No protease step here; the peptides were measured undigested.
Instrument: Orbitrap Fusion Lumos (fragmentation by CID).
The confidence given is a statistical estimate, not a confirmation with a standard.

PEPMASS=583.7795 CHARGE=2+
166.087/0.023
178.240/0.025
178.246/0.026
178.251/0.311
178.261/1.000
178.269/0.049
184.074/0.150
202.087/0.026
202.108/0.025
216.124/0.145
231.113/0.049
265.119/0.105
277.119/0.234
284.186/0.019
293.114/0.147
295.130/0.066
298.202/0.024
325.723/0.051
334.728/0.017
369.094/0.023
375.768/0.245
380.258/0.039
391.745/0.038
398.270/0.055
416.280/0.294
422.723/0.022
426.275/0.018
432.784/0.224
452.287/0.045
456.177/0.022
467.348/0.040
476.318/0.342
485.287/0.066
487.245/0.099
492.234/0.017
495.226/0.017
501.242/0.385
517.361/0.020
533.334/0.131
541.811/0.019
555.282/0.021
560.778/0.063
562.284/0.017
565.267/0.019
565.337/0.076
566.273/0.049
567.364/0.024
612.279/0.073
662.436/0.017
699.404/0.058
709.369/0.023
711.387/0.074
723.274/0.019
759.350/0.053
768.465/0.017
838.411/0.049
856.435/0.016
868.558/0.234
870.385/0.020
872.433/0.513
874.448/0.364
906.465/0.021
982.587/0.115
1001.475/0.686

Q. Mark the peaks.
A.
mz,ion
166.087,y1
265.119,a2
277.119,y2-H2O
293.114,b2
295.130,y2
456.177,b3
492.234,b7-H2O(2+)
501.242,b7(2+)
555.282,y4
612.279,b4
711.387,y5
759.350,b5
856.435,y6-H2O
872.433,b6
874.448,y6
1001.475,b7

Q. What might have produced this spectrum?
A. YEYRFLEF
Match confidence: 0.99
Other candidates: nothing close

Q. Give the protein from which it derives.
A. Raftlin (RFTN1, Q14699), residues 36 to 43.

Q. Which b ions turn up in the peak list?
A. b2, b3, b4, b5, b6 and b7.

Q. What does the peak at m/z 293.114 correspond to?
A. The peak at m/z 293.114 belongs to b2, i.e. the first 2 residues (YE), charge 1+.